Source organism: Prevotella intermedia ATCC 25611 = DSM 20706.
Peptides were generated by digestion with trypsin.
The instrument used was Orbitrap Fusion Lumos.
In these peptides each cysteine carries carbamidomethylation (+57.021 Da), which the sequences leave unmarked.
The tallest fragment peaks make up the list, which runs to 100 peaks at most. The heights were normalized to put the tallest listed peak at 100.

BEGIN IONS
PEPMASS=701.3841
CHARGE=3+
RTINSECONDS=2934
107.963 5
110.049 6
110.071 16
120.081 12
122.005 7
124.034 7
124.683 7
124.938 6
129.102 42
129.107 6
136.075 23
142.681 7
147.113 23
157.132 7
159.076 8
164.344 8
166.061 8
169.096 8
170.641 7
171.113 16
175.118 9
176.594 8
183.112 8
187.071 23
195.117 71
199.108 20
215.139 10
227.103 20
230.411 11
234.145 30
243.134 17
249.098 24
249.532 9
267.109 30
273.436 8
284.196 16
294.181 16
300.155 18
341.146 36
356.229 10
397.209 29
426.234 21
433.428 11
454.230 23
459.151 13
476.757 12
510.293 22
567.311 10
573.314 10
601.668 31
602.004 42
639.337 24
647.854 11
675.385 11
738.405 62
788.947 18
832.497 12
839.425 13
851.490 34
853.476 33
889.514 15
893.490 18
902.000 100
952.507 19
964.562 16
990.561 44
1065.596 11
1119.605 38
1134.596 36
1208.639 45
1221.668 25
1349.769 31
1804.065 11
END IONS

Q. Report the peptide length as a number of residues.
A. Length: 18 residues.

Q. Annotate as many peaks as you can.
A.
147.113: y1
234.145: y2
199.108: y3^2
510.293: y4
639.337: y5
738.405: y6
851.490: y7
964.562: y8
1221.668: y10
1349.769: y11
675.385: y11^2
788.947: y13^2
902.000: y15^2
601.668: y15^3
187.071: b2
300.155: b3
397.209: b4
853.476: b15^2
129.102: y1-18
893.490: y15-17^2
159.076: a2
341.146: internal PEN
356.229: internal NIK
454.230: internal IPEN
136.075: imm. Y
602.004: y15^3 13C

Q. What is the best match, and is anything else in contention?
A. ADIPENIKEQLIVELYSK 99%